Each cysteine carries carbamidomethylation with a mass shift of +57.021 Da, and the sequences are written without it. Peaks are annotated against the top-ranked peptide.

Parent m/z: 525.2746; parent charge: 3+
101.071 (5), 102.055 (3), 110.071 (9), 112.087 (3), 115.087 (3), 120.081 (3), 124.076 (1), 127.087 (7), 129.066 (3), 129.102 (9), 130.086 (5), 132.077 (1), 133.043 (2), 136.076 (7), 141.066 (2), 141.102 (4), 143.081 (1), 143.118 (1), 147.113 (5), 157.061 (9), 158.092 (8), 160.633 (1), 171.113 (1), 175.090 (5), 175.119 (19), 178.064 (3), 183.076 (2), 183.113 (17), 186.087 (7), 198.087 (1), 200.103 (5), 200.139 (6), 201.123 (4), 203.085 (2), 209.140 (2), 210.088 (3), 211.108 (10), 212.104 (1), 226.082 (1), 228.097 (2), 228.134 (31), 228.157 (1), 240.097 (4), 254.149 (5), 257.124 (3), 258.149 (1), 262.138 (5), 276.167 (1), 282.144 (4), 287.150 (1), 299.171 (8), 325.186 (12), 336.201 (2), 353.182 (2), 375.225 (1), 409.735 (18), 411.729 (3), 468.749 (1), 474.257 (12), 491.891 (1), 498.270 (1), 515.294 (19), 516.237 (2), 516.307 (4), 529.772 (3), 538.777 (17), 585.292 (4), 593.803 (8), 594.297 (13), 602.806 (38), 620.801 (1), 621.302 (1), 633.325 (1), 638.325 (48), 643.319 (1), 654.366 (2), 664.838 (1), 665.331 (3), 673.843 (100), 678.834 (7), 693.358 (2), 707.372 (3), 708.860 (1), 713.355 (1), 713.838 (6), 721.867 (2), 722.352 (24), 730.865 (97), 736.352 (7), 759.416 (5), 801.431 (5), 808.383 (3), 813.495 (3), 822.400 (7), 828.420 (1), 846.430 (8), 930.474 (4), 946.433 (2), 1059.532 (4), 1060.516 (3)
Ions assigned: y1 (175.12), y2 (276.17), y5 (515.29), y5^2+ (258.15), y6^2+ (336.20), y7^2+ (409.74), y8^2+ (474.26), y9^2+ (538.78), y10^2+ (602.81), y11^2+ (638.33), y12^2+ (673.84), y13^2+ (730.87), b2 (228.13), b3 (299.17), b5 (498.27), y1-17 (158.09), y6-17 (654.37), y7-17 (801.43), y8-17 (930.47), y9-18^2+ (529.77), y10-18^2+ (593.80), y10-17^2+ (594.30), y12-18^2+ (664.84), y12-17^2+ (665.33), y13-17^2+ (722.35), b2-17 (211.11), b3-17 (282.14), b4-17 (353.18), a2 (200.14), internal AA-28 (115.09), internal AA (143.08), internal NA (186.09), internal AQ (200.10), internal NAA (257.12), immonium Q (101.07), immonium E (102.06), immonium R-17 (112.09), immonium F (120.08)
Proposed peptides:
  INAAQEEFRPAATR	99%
Modifications: none | Molecular formula: C67H108N22O22 | Intensity explained: 70% | Cleavages seen: 11 of 13 | Protein: Dynein axonemal heavy chain 8 (DNAH8, Q96JB1) | Taxon: Homo sapiens

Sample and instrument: Species: Homo sapiens. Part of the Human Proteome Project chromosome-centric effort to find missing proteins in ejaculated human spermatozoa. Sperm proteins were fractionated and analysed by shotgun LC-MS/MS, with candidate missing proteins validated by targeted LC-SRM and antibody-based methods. Experimental condition: material: ejaculated spermatozoa. Enzyme: trypsin. Spectra were acquired by HCD fragmentation.